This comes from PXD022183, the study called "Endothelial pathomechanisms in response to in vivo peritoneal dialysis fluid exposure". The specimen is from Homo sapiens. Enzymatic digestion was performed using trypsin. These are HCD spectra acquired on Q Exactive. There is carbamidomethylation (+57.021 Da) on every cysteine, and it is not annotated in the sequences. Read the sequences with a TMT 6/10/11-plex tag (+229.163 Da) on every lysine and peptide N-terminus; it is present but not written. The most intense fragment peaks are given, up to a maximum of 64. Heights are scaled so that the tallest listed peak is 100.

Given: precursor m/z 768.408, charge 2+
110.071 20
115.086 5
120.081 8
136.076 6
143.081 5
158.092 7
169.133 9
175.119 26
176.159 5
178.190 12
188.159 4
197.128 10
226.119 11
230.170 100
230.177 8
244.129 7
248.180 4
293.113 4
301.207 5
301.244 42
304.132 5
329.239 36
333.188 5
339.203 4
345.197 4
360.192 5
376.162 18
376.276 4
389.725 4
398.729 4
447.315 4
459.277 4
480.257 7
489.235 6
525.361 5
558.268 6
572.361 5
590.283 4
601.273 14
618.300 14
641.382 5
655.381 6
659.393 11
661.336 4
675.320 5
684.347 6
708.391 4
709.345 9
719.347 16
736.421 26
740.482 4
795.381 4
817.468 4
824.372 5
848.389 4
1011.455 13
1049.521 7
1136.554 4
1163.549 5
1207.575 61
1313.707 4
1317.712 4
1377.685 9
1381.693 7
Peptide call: VPVYETPAGW[+31.9898]R
ID confidence: probable
Mods: dioxidation on W10; Formula: C68[13C]4H107N16[15N]O20; Intensity explained: 57%; Cleavages seen: 6 of 10; Protein match: Phosphoglucomutase-like protein 5 (PGM5, Q15124); Location: 355-365; Precursor neutral mass: 1534.801 Da; Stretches of unproven order: P2-V3, P7-W10
Assignments: 136.08 imm. Y, 158.09 y1-NH3+, 175.12 y1+, 226.12 int(PAG), 230.17 whole tag, 301.24 a1+, 329.24 b1+, 360.19 int(PVY), 376.16 y2-NH3+, 489.24 int(PVYE), 525.36 b3+, 590.28 int(PVYET), 601.27 y5-NH3+, 618.30 y5+, 719.35 y6+, 817.47 b5+, 848.39 y7+, 1011.46 y8+, 1207.58 y10+